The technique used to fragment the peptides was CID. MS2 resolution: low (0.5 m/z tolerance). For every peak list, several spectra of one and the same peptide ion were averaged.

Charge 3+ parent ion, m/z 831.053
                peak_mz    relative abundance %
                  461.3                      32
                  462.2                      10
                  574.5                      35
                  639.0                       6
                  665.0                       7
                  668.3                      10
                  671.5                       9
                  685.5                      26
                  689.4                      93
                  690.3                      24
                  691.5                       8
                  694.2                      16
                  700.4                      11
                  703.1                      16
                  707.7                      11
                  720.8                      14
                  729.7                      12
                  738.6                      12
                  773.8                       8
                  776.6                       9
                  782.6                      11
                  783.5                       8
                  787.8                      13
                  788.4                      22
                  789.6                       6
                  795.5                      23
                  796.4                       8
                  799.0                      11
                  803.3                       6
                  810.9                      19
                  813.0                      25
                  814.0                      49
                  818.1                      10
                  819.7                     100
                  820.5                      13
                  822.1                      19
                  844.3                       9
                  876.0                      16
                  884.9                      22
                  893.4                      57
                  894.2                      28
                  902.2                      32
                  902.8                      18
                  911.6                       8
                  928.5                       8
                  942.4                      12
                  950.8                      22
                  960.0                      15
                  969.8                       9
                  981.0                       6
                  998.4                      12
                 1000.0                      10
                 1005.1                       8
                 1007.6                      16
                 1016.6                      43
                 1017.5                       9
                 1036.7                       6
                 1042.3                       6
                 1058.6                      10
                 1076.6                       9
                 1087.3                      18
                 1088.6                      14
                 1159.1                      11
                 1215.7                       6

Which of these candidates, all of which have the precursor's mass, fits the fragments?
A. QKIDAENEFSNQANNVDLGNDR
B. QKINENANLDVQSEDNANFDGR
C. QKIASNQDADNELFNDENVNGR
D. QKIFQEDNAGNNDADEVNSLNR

A, namely QKIDAENEFSNQANNVDLGNDR. Matches among the b and y ions: 18 for A, 2 for B, 4 for C and 3 for D.

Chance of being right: 99%
Ions assigned:
689.4 y6
1016.6 y9
574.5 y5
461.3 y4
902.2 b16^2
685.5 b6
690.3 y6 iso1
795.5 b14^2
788.4 y7
703.1 b12^2
738.6 b13^2
1159.1 b21^2
462.2 y4 iso1
1058.6 b9-NH3
1017.5 y9 iso1
928.5 b8
911.6 b8-NH3
639.0 b11^2
789.6 y7 iso1
1215.7 y11